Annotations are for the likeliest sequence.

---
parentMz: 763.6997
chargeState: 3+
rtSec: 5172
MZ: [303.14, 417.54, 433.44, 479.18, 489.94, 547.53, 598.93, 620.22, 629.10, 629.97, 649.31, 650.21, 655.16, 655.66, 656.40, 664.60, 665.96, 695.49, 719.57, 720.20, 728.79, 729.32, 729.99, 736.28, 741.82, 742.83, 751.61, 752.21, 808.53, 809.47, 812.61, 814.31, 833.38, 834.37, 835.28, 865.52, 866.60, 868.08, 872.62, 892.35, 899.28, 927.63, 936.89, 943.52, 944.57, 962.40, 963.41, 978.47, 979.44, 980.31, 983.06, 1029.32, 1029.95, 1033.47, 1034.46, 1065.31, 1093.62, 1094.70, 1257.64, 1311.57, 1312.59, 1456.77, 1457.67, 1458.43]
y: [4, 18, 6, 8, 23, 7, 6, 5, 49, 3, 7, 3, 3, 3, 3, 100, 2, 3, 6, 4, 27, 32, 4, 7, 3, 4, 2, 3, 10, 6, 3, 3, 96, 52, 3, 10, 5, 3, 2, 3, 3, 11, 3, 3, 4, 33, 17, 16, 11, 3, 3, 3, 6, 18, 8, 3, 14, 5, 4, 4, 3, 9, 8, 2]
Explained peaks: y3 303.14, y6 649.31, y7 736.28, y8 833.38, y8^2 417.54, y9 962.40, y10 1033.47, y11^2 598.93, y12 1311.57, y12^2 656.40, b4 695.49, b5 808.53, b6 865.52, b7 978.47, b7^2 489.94, b8 1093.62, b9^2 629.10, b10^2 664.60, b11 1456.77, b11^2 729.32, b15-18^2 927.63, y6 13C 650.21, b5 13C 809.47, y8 13C 834.37, b6 13C 866.60, y9 13C 963.41, b7 13C 979.44, y10 13C 1034.46, b8 13C 1094.70, y12 13C 1312.59, b11 13C 1457.67
Interpretation: [TMTpro]-AMSTLGIDYAEPSC[Carbamidomethyl]ADAGR
Estimated confidence: very strong, 99%
Theoretical neutral mass: 2288.0738 Da | Share of listed intensity explained: 81% | Backbone bonds with an ion: 11 of 18 | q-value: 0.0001 | Protein: Guanine nucleotide-binding protein G(t) subunit alpha-2 (Gnat2, P50149) | Location: 87-105 | Protein's organism: Mus musculus | Observed mass: 2288.077 Da | Order taken from the database: A1-T4, C14-D16, A17-R19

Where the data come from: Species: Mus musculus. Sample conditions: material: retina; mixed conditions: nine mouse strains at 4, 12 and 18 months, both sexes, plus pooled carrier channel. Protease: trypsin. Measured on Orbitrap Eclipse (CID). The fragment scans are low resolution (about ±0.5 m/z).